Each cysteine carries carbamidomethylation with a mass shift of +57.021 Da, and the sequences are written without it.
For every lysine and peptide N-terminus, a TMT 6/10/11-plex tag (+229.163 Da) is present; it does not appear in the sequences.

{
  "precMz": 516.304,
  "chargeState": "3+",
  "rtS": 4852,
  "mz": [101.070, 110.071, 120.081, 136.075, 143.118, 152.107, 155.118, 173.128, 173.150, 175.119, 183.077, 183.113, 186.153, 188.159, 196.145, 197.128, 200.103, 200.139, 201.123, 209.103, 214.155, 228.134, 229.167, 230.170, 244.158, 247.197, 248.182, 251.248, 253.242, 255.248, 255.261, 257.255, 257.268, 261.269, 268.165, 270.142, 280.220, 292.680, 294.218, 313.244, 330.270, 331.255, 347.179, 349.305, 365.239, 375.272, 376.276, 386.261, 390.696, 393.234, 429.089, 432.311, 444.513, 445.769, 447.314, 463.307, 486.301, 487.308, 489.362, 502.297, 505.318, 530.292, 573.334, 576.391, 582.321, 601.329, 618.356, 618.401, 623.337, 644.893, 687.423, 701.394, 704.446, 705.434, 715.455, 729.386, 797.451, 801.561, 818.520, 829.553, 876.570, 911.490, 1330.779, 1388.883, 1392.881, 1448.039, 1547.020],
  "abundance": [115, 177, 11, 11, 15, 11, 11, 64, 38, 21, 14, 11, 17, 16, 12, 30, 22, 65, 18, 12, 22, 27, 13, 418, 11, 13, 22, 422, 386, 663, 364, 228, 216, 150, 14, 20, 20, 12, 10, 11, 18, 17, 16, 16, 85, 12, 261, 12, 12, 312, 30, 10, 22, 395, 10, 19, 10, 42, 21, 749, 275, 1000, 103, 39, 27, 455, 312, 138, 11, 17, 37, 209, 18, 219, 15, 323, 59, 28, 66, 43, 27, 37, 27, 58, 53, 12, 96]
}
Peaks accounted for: 376.28 -> y1 +K; 505.32 -> y2 +E; 618.40 -> y3 +L; 705.43 -> y4 +S; 818.52 -> y5 +L; 393.23 -> b1 +Y; 530.29 -> b2 +H; 601.33 -> b3 +A; 729.39 -> b4 +Q; 487.31 -> y2-H2O; 244.16 -> y2-H2O(2+); 687.42 -> y4-H2O; 911.49 -> b6-H2O; 365.24 -> a1; 502.30 -> a2; 573.33 -> a3; 701.39 -> a4; 173.13 -> int LS-CO; 183.11 -> int LS-H2O; 200.10 -> int AQ; 201.12 -> int LS; 209.10 -> int HA; 101.07 -> Q immonium; 110.07 -> H immonium; 136.08 -> Y immonium; 230.17 -> cleaved tag
Suggested sequence: YHAQLSLEK, probability 99%
Modifications: only the fixed ones; Calculated mass: 1545.8921 Da; Bond coverage: 8 of 8; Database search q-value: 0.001; Observed mass: 1545.890 Da

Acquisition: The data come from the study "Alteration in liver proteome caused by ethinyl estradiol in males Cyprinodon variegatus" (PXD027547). The sample was taken from Cyprinodon variegatus. Enzyme: trypsin. Source instrument: LTQ Orbitrap Elite.